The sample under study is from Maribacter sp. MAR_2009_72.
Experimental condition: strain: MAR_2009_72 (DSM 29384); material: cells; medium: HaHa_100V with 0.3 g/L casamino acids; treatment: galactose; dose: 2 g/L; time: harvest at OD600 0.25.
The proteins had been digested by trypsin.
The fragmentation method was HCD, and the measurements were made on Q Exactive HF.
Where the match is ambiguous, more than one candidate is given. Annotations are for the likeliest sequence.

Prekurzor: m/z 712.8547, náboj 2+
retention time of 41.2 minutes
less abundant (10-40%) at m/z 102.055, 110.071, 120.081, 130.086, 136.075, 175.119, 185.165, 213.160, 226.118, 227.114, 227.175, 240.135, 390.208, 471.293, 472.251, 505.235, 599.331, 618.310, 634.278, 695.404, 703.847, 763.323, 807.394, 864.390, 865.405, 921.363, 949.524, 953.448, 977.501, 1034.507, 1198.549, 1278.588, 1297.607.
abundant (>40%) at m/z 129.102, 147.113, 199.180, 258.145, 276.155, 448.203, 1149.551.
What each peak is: {"y1 +K": 147.113, "y2 +E": 276.155, "y4 +GD": 448.203, "y6 +GI": 618.310, "y9 +SFT": 953.448, "b4": 472.251, "b7 +SFT": 807.394, "b9 +GI": 977.501, "b11 +GD": 1149.551, "b12 +E": 1278.588, "y1-H2O": 129.102, "y1-NH3": 130.086, "y2-H2O": 258.145, "b2-NH3": 227.114, "precursor-H2O²⁺": 703.847, "imm. E": 102.055, "imm. F": 120.081}
What it could be:
1. SRLDSFTGIGDEK, secure
Chemical formula: C60H97N17O23; Calculated monoisotopic mass: 1423.6943 Da; Error: +0.4 ppm; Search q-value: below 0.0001